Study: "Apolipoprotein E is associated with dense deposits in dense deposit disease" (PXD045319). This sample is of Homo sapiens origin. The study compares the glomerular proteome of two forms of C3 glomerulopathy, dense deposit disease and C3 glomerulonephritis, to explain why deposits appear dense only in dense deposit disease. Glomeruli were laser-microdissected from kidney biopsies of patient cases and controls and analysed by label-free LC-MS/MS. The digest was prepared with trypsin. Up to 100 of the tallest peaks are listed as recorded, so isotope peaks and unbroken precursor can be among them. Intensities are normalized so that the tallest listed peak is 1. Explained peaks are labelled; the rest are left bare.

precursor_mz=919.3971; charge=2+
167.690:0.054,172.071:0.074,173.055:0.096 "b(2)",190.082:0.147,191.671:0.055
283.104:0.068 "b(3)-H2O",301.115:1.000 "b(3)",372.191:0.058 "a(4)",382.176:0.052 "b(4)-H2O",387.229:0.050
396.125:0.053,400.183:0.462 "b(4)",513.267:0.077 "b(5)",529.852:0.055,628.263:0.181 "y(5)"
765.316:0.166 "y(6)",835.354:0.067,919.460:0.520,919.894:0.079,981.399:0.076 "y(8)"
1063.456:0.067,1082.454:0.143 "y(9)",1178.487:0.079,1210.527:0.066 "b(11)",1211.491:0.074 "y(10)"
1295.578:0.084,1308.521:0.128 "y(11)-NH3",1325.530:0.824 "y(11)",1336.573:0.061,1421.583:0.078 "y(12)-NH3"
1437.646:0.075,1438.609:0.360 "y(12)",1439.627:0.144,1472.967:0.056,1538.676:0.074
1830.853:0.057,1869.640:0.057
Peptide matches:
1) DGQVINETSQ[Deamidated]HHDDLE (confidence 0.95)
PTMs: deamidation on Q10 | Formula: C74H112N22O33 | Share of listed intensity explained: 67% | Source protein: Vimentin (VIM, P08670) | Location: 451-466 | Neutral mass: 1836.780 Da